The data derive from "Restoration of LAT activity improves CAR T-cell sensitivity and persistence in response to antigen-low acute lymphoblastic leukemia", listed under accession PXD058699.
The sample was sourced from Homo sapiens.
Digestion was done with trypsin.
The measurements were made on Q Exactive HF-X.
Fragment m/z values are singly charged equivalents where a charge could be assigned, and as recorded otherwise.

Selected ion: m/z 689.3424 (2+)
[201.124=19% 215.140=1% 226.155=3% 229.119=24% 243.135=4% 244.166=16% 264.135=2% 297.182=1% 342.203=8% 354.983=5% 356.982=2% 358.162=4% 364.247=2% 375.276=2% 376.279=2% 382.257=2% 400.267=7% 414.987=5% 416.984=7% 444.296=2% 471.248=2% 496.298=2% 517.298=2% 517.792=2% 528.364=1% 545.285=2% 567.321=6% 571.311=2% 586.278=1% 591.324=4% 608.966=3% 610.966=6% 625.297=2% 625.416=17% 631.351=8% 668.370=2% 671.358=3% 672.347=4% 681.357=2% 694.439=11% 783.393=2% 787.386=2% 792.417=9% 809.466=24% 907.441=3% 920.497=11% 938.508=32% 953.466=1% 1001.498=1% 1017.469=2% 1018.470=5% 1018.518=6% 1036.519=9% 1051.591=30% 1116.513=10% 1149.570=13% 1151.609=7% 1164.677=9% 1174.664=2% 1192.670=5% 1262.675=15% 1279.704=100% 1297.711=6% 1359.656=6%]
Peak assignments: y2+ at 244.166; y3+ at 400.267; y4+ at 528.364; y5+ at 625.416; y6+ at 792.417; y7+ at 907.441; y9+ at 1149.570; b2+ at 229.119; b3+ at 342.203; b4+ at 471.248; b5+ at 586.278; y2-H2O+ at 226.155; y3-H2O+ at 382.257; y6-H3PO4+ at 694.439; y7-H3PO4+ at 809.466; y8-H3PO4+ at 938.508; y8-H2O+ at 1018.470; y9-H3PO4+ at 1051.591; y10-H3PO4+ at 1164.677; b9-H2O+ at 1116.513; a2+ at 201.124; internal LE-CO at 215.140; internal LE at 243.135; internal LED at 358.162
Possible identities:
- DLLEDS(+79.97)PKRPK	99%
PTMs: phosphorylation on S6
Chemical formula: C56H97N16O22P
Intensity explained: 50%
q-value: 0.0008
Species: Homo sapiens
Peptide ends: one end was not made by the enzyme
Order not fixed by the main ion series: D1-L2, P10-K11